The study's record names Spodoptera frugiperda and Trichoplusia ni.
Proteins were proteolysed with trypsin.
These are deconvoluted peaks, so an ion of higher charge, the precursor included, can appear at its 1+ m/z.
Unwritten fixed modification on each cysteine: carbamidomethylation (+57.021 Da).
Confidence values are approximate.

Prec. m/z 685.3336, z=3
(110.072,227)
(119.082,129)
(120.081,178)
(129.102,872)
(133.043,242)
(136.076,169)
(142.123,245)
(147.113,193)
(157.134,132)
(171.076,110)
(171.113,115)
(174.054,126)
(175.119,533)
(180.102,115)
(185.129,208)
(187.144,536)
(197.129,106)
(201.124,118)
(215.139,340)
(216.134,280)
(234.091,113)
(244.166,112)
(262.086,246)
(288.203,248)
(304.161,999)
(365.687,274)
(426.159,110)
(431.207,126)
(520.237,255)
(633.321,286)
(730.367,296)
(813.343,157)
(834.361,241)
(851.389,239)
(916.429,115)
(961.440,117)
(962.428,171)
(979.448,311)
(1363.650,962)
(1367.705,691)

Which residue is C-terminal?
It is arginine (R).

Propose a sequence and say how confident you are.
{"ITCTSKPTSVQW(diox)LTDER": "90%"}

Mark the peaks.
304.161	y2
1363.650	y11
187.144	a2
175.119	y1
215.139	b2
979.448	y7
633.321	y5
216.134	int(SK)
520.237	y4
262.086	int(TC)
133.043	C(cam) immonium
834.361	y6-NH3
851.389	y6
962.428	y7-NH3
961.440	y7-H2O
234.091	int(TC-CO)
197.129	b2-H2O

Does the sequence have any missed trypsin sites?
Missed cleavages: none.